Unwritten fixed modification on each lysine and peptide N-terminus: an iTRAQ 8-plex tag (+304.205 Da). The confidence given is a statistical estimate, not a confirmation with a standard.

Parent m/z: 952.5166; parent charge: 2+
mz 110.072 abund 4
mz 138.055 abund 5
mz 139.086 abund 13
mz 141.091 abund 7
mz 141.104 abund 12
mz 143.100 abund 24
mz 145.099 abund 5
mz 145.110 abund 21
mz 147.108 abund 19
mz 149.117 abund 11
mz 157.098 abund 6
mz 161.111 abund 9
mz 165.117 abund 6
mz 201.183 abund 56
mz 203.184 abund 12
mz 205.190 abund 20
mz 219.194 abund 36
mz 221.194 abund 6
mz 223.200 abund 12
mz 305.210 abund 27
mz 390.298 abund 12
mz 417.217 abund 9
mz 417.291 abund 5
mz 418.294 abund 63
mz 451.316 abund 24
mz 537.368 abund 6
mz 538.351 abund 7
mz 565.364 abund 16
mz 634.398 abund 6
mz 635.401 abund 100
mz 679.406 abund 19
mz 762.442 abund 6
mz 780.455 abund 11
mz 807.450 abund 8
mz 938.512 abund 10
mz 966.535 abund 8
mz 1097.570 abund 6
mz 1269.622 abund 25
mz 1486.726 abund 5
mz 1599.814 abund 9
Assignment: IFNTWMGDPSK
Confidence: near certain, 99%
Modifications: only the fixed ones | Formula: C73[13C]14H134N20[15N]2O23S | Taxon: Acanthochromis polyacanthus | Neutral mass: 1903.019 Da | Stretches of unproven order: G7-D8
Ions assigned: 635.401 [y_3], 418.294 [b_1], 305.210 [tag ion], 1269.622 [b_8], 451.316 [y_1], 679.406 [b_3], 565.364 [b_2], 390.298 [a_1], 780.455 [b_4], 966.535 [b_5], 807.450 [y_5], 538.351 [y_2], 762.442 [b_4-18], 1097.570 [b_6], 537.368 [a_2], 1486.726 [y_10]

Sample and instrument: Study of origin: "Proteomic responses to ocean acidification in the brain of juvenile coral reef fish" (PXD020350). The sample analysed here came from Acanthochromis polyacanthus. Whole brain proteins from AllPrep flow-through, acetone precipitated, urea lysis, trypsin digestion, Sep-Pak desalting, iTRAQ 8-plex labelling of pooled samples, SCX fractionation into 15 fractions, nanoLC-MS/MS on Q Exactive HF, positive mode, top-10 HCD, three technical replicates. Cleaved with trypsin. For these measurements the instrument was Q Exactive HF.